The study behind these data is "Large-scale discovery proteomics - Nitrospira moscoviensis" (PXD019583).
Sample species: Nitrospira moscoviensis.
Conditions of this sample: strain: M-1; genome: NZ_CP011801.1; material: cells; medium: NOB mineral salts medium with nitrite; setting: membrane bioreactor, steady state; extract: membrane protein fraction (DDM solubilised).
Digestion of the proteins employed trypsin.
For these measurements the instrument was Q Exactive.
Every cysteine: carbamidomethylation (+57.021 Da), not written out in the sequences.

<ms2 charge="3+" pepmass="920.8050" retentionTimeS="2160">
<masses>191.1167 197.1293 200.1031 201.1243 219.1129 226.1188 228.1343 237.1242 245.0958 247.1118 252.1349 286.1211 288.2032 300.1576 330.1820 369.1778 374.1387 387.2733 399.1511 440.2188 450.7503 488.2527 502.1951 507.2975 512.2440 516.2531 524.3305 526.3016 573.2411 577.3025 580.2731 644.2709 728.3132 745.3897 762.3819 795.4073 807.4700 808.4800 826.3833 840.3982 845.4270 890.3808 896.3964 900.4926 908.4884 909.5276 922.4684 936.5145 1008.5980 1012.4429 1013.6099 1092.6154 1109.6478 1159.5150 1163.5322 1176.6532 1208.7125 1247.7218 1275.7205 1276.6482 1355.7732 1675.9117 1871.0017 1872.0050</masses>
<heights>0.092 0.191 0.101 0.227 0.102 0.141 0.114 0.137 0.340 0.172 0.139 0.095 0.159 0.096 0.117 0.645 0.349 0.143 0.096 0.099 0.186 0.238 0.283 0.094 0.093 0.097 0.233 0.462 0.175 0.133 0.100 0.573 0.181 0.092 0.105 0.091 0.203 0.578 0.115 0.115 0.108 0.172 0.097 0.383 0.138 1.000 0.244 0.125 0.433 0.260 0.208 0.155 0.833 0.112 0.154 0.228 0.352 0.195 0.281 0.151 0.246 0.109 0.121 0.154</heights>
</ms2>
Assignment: VM[+15.9949]PM[+15.9949]EQAAPVGDFFVTVTGNIHVIR, 90%
Chemical formula: C123H194N32O36S2 | Explained intensity: 49% | Bonds covered: 11 of 24 | Order not shown by the fragments: V1-M2, P3-A8, P9-F13, G19-I21, I24-R25
Fragment ions:
ion	m/z
a2	219.1129
b2	247.1118
y2	288.2032
internal PVGD	369.1778
internal PM[+15.9949]E	374.1387
y3	387.2733
internal PM[+15.9949]EQ	502.1951
y4	524.3305
internal PM[+15.9949]EQAA	644.2709
y7	808.4800
b8-CH4SO	826.3833
b8	890.3808
y8	909.5276
y9	1008.5980
y10-NH3	1092.6154
y10	1109.6478
y11	1208.7125
y12	1355.7732
y17	1871.0017
y17 M+1	1872.0050